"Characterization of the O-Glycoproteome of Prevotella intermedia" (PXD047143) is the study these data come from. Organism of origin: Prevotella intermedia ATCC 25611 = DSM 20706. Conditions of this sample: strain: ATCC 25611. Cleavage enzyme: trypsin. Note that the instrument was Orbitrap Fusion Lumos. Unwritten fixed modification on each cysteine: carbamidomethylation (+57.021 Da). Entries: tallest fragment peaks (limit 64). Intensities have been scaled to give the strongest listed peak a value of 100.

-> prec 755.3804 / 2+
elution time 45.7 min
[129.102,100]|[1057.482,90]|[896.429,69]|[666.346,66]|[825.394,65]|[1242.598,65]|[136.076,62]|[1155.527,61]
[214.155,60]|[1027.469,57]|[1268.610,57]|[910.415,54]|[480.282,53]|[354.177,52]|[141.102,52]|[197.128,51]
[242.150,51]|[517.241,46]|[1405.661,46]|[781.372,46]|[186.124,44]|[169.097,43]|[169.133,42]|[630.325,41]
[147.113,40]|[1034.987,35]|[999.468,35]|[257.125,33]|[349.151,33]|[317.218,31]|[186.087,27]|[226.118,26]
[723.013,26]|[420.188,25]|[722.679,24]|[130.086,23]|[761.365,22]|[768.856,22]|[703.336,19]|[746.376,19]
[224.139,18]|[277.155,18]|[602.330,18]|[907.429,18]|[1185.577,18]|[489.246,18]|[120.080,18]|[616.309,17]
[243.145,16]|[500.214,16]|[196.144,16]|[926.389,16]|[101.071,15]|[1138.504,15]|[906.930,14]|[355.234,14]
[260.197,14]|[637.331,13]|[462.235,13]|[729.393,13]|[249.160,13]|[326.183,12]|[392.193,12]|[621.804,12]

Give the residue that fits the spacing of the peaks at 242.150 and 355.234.
The residue matching the gap of 113.084 is leucine or isoleucine (L/I), residue mass 113.084.

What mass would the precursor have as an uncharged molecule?
Applying (m/z − 1.00728) × 2 yields 1508.746 Da.

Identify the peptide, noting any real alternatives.
  QIIQMAGMYLGER (confident, 99%)

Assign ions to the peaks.
637.331 y5, 825.394 y7, 896.429 y8, 1027.469 y9, 1155.527 y10, 1268.610 y11, 242.150 b2, 355.234 b3, 1138.504 y10-NH3, 224.139 b2-H2O, 101.071 a1, 214.155 a2, 746.376 precursor-H2O++, 136.076 Y immonium

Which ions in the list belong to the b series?
b2 and b3.